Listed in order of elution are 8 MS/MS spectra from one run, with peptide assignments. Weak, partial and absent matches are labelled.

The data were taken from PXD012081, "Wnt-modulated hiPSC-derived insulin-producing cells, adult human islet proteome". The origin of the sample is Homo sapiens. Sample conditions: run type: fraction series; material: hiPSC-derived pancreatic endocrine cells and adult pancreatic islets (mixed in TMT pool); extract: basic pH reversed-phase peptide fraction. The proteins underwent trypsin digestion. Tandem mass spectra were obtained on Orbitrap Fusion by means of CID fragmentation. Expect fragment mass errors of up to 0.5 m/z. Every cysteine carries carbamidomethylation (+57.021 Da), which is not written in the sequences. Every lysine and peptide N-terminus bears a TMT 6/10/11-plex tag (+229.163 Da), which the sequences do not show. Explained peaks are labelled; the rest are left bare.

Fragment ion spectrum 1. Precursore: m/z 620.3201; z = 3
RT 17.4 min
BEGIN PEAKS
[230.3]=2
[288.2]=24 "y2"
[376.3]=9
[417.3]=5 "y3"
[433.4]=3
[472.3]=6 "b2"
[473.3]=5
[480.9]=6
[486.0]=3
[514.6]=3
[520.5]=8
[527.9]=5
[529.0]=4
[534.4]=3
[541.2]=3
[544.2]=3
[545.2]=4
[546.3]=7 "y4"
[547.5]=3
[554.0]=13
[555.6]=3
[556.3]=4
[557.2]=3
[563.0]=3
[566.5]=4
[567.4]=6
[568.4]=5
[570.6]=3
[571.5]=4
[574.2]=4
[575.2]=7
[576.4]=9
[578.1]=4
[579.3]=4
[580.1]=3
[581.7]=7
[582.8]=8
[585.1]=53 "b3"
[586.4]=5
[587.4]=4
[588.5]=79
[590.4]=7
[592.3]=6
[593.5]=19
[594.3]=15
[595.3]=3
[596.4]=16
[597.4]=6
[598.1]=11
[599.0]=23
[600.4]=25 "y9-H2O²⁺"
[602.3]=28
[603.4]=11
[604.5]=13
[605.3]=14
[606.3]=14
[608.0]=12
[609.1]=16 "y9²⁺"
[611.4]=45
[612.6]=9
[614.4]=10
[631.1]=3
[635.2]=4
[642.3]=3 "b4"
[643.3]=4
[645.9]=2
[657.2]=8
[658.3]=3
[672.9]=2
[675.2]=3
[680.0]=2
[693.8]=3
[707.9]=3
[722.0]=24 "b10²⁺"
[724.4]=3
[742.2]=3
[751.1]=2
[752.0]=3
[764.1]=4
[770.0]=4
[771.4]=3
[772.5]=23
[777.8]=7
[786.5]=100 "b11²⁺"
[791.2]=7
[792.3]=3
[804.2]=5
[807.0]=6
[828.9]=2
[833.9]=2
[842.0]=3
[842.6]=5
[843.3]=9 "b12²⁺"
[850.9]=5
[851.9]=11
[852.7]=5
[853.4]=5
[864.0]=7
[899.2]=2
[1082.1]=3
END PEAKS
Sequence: QNLGQEREEEEIR
Chance of being right: 99%
Next best: none

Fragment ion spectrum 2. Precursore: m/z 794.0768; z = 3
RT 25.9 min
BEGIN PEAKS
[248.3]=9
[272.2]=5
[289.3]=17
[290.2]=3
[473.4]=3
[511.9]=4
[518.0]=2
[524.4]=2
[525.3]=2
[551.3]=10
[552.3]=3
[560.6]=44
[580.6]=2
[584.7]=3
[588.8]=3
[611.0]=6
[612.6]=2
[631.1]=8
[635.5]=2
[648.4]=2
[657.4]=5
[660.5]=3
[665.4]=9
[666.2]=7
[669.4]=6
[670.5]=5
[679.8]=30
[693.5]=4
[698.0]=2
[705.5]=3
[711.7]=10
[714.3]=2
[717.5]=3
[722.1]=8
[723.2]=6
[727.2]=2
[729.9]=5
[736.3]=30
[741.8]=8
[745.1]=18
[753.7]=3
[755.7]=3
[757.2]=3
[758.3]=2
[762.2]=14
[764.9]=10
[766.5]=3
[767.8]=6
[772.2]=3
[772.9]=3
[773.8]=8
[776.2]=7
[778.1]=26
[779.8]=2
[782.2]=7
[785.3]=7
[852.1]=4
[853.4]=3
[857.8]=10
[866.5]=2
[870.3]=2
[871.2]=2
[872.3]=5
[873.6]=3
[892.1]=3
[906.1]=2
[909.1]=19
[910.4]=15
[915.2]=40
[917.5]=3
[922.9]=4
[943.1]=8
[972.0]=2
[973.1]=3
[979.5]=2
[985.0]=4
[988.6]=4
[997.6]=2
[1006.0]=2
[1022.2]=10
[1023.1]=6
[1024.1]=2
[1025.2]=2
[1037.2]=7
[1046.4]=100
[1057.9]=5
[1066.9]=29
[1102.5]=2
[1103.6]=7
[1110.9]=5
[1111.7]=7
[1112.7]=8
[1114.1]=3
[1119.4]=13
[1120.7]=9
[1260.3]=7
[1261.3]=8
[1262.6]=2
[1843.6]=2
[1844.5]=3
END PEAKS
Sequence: none found

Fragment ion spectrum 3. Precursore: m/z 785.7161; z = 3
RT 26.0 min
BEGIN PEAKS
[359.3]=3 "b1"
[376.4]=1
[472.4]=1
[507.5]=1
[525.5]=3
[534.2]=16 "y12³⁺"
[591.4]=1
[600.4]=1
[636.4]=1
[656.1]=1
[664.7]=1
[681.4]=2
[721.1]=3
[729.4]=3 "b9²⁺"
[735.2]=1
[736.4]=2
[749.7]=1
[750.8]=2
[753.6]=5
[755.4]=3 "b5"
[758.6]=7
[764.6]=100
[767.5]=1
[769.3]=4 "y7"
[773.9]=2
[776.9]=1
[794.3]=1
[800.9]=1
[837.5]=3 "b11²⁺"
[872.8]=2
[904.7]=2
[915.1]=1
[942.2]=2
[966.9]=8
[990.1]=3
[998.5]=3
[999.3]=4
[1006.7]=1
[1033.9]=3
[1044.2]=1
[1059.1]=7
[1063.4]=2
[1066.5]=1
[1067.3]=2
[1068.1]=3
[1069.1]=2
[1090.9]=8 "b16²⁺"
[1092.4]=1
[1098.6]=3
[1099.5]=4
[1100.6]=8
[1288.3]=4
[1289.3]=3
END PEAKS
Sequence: EPGLESKEEESAM[+15.9949]SSDR
Chance of being right: 80%
Next best: none

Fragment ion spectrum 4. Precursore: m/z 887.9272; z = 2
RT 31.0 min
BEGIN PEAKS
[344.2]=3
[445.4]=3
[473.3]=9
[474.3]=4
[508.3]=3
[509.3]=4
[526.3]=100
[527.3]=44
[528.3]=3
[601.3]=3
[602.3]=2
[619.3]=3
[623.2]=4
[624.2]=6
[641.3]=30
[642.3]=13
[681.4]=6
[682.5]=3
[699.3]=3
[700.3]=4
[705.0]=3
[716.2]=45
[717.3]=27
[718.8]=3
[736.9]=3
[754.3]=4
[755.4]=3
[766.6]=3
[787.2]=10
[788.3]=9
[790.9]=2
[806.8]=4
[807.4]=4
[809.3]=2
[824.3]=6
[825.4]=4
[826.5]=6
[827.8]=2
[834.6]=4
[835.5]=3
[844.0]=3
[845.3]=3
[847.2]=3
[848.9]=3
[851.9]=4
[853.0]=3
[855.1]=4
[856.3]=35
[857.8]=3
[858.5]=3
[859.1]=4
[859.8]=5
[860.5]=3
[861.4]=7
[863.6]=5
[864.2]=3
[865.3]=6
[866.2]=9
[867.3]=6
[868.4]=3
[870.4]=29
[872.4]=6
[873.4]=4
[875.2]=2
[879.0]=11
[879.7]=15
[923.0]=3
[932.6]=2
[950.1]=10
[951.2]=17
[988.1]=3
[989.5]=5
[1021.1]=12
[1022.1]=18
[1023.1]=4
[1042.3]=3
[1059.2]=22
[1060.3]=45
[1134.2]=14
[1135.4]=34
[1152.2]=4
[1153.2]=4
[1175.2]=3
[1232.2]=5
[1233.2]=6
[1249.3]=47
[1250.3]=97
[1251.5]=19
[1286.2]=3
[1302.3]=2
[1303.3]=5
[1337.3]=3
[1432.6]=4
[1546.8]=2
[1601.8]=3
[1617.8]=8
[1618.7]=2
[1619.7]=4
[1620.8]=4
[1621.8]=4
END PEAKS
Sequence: no confident match

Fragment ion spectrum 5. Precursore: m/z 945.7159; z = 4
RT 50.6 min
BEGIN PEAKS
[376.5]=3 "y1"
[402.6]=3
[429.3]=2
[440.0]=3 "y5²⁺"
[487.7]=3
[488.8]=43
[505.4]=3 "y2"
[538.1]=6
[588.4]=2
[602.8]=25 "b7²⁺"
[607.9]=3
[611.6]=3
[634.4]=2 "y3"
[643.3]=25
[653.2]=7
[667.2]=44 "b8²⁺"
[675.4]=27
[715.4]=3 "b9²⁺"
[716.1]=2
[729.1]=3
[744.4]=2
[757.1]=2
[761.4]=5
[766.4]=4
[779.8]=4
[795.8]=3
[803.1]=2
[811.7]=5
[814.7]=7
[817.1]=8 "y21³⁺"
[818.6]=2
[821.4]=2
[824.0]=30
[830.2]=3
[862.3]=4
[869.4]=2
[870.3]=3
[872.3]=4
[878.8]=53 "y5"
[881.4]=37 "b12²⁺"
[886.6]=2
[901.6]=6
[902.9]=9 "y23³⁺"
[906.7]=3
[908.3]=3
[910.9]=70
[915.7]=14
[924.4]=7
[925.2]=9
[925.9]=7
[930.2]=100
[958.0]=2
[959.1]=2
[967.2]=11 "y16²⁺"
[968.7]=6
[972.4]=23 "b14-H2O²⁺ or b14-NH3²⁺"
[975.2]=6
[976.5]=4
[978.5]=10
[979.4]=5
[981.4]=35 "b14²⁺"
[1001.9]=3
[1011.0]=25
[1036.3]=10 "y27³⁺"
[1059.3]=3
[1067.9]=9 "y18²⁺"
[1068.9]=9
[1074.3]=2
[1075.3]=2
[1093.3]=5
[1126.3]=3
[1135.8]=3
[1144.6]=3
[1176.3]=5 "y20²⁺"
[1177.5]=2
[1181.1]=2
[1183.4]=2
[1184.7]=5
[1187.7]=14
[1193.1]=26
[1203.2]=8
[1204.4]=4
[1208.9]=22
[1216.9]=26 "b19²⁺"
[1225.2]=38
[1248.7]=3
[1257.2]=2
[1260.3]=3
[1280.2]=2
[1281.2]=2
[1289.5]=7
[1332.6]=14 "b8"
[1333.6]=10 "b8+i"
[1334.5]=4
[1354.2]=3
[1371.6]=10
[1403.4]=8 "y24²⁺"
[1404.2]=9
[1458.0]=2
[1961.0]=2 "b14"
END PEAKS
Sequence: SKEGDVEEPTDDSLPTTGDAGGREPM[+15.9949]EEK
Chance of being right: 99%
Next best: none

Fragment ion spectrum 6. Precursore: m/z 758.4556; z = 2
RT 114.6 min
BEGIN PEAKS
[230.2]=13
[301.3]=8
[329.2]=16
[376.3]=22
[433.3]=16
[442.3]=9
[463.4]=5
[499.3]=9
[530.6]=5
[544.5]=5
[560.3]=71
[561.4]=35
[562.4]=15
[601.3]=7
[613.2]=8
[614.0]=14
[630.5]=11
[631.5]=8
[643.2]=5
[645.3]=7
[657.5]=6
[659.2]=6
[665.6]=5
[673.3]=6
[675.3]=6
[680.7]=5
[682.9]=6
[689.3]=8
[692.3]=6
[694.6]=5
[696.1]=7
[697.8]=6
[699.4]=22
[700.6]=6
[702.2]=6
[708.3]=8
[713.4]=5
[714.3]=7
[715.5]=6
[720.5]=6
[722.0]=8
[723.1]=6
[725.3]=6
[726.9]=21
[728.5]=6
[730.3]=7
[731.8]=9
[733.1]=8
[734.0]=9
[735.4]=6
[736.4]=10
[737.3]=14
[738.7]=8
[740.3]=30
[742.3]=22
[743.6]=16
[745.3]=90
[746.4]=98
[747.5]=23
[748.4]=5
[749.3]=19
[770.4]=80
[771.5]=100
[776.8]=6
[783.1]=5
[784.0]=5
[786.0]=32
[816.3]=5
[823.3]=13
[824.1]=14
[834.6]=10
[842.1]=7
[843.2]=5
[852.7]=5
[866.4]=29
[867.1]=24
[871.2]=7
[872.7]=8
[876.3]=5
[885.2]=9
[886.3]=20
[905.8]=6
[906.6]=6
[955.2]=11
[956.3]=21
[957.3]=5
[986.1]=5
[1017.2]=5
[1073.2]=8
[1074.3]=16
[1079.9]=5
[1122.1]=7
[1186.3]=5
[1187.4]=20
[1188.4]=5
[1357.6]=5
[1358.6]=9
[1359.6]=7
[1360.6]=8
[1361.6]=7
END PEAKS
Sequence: no confident match

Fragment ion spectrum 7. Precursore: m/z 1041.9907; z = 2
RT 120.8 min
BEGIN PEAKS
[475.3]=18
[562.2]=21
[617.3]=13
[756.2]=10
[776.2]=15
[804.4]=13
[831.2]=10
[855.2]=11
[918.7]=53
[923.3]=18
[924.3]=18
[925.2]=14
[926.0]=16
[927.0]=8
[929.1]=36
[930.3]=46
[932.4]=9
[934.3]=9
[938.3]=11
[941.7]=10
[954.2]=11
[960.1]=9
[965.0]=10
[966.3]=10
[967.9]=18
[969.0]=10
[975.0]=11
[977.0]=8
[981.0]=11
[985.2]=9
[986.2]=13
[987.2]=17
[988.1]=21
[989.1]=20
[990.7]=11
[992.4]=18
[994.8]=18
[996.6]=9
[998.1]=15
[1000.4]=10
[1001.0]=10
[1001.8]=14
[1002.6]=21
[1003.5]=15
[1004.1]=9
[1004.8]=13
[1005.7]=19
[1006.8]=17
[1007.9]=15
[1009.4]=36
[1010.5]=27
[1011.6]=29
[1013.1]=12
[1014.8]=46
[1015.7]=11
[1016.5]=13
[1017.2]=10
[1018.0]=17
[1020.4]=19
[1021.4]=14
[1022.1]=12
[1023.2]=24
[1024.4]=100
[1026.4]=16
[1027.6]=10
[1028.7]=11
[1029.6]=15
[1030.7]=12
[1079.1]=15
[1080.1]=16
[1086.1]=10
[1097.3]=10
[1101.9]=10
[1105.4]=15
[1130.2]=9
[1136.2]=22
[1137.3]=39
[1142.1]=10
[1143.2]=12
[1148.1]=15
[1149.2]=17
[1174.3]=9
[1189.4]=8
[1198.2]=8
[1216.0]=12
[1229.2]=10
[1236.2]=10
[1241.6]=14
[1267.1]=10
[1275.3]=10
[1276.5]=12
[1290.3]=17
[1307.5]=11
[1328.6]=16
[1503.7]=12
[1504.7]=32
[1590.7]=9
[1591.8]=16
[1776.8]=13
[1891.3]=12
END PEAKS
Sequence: no confident match

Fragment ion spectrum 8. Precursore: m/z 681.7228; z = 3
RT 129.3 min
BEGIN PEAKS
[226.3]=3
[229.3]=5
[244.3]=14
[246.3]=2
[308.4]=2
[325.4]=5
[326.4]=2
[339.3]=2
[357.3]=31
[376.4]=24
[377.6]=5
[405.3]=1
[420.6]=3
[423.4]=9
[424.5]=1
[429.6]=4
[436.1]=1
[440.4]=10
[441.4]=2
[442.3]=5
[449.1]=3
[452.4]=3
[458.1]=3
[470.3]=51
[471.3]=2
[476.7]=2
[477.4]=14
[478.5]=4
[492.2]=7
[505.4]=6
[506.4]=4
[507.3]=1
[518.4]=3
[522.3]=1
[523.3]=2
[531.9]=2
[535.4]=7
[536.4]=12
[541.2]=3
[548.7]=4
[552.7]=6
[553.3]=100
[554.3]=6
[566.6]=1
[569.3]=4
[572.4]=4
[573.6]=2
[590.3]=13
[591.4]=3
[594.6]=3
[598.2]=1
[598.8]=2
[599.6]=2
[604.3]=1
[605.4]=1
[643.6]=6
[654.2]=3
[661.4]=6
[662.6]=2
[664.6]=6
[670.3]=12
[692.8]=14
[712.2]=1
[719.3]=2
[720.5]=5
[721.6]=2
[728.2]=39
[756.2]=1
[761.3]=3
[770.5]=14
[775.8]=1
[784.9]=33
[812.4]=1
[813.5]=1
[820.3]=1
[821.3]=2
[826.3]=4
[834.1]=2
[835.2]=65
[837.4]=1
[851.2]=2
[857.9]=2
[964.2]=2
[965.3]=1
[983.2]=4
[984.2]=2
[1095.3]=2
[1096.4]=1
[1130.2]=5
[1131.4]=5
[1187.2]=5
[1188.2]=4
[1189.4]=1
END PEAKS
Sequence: no confident match